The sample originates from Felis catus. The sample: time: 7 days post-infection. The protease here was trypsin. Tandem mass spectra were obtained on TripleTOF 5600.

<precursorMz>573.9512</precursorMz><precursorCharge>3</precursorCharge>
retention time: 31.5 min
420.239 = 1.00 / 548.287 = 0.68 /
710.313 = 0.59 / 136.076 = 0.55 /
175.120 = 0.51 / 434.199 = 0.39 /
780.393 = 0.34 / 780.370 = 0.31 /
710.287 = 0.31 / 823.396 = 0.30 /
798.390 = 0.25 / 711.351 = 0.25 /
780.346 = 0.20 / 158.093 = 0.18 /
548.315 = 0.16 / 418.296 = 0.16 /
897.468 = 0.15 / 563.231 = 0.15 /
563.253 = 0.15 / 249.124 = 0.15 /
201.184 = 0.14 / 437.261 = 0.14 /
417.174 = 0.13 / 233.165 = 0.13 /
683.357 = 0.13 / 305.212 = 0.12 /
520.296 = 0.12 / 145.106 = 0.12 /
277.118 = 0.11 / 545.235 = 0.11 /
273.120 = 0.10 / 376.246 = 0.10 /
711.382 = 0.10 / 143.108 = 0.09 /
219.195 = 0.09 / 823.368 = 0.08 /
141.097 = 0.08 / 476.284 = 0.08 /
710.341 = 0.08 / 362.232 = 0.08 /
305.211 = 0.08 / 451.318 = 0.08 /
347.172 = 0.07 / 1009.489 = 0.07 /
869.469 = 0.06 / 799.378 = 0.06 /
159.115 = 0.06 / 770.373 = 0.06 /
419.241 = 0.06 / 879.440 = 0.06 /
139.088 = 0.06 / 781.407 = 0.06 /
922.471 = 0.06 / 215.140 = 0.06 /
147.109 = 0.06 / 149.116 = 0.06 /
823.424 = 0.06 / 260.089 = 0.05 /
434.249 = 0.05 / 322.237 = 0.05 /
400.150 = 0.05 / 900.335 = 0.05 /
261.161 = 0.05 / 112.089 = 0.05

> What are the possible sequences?
(itraq8)-DQYSVIFESGDR
Assignment confidence: 99%
Close rivals: none in contention

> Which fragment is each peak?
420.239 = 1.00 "b1" / 548.287 = 0.68 "b2" /
710.313 = 0.59 "y6" / 136.076 = 0.55 "imm(Y)" /
175.120 = 0.51 "y1" / 434.199 = 0.39 "y4" /
780.393 = 0.34 "b4-H2O" / 780.370 = 0.31 "?" /
710.287 = 0.31 "?" / 823.396 = 0.30 "y7" /
798.390 = 0.25 "b4" / 711.351 = 0.25 "b3" /
780.346 = 0.20 "?" / 158.093 = 0.18 "y1-NH3" /
548.315 = 0.16 "?" / 418.296 = 0.16 "?" /
897.468 = 0.15 "b5" / 563.231 = 0.15 "?" /
563.253 = 0.15 "y5" / 249.124 = 0.15 "int FE-CO" /
201.184 = 0.14 "?" / 437.261 = 0.14 "?" /
417.174 = 0.13 "y4-NH3" / 233.165 = 0.13 "int IF-CO" /
683.357 = 0.13 "a3" / 305.212 = 0.12 "whole tag" /
520.296 = 0.12 "a2" / 145.106 = 0.12 "?" /
277.118 = 0.11 "int FE" / 545.235 = 0.11 "y5-H2O" /
273.120 = 0.10 "y2-NH3" / 376.246 = 0.10 "?" /
711.382 = 0.10 "?" / 143.108 = 0.09 "?" /
219.195 = 0.09 "?" / 823.368 = 0.08 "?" /
141.097 = 0.08 "?" / 476.284 = 0.08 "?" /
710.341 = 0.08 "?" / 362.232 = 0.08 "?" /
305.211 = 0.08 "?" / 451.318 = 0.08 "?" /
347.172 = 0.07 "y3" / 1009.489 = 0.07 "y9" /
869.469 = 0.06 "a5" / 799.378 = 0.06 "?" /
159.115 = 0.06 "?" / 770.373 = 0.06 "?" /
419.241 = 0.06 "?" / 879.440 = 0.06 "b5-H2O" /
139.088 = 0.06 "?" / 781.407 = 0.06 "?" /
922.471 = 0.06 "y8" / 215.140 = 0.06 "?" /
147.109 = 0.06 "?" / 149.116 = 0.06 "?" /
823.424 = 0.06 "?" / 260.089 = 0.05 "int SGD" /
434.249 = 0.05 "?" / 322.237 = 0.05 "?" /
400.150 = 0.05 "?" / 900.335 = 0.05 "?" /
261.161 = 0.05 "int IF" / 112.089 = 0.05 "imm(R-NH3)"